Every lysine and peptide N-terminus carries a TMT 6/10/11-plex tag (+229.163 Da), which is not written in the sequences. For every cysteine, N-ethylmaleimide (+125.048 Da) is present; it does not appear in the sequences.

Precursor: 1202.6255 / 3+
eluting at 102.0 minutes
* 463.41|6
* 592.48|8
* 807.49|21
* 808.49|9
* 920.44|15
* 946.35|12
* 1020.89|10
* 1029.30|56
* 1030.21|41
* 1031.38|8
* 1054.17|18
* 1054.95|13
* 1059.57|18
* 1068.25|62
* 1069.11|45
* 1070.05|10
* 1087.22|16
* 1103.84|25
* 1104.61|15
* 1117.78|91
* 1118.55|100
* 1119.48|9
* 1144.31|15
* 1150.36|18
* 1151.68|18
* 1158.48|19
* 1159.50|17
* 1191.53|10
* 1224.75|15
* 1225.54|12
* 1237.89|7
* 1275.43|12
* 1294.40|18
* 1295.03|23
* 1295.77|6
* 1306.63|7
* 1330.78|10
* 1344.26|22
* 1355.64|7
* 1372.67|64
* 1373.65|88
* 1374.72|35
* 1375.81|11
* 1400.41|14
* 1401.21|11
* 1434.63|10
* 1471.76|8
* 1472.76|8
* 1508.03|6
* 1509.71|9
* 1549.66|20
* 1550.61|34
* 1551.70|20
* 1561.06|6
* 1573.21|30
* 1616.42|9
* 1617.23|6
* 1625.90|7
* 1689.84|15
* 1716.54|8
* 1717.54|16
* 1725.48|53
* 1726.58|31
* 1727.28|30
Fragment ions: 463.41 [y2]; 592.48 [y3]; 807.49 [y5]; 920.44 [y6]; 1275.43 [y10]; 1372.67 [y11]; 1471.76 [y12]; 1029.30 [y14^2]; 1224.75 [y17^2]; 1330.78 [y19^2]; 1509.71 [y21^2]; 946.35 [b6]; 1158.48 [b8]; 1434.63 [b10]; 1549.66 [b11]; 1068.25 [b13^2]; 1117.78 [b14^2]; 1294.40 [b18^2]; 1400.41 [b20^2]; 1508.03 [b22^2]; 1355.64 [y11-NH3]; 808.49 [y5+i]; 1472.76 [y12+i]
Proposed peptides:
#1 GSNTCELVFEDCKVPAANVLSQESK | 99%
Modifications: only the fixed ones
Calculated monoisotopic mass: 3604.8362 Da
Matched intensity: 36%
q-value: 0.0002
Protein match: Isovaleryl-CoA dehydrogenase, mitochondrial (Ivd, Q9JHI5)
Species: Mus musculus
Neutral mass: 3604.855 Da

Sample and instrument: The specimen is from Mus musculus. Proteins were proteolysed with trypsin. Which instrument and fragmentation? LTQ Orbitrap Velos and CID. Fragment m/z values are accurate only to about 0.5.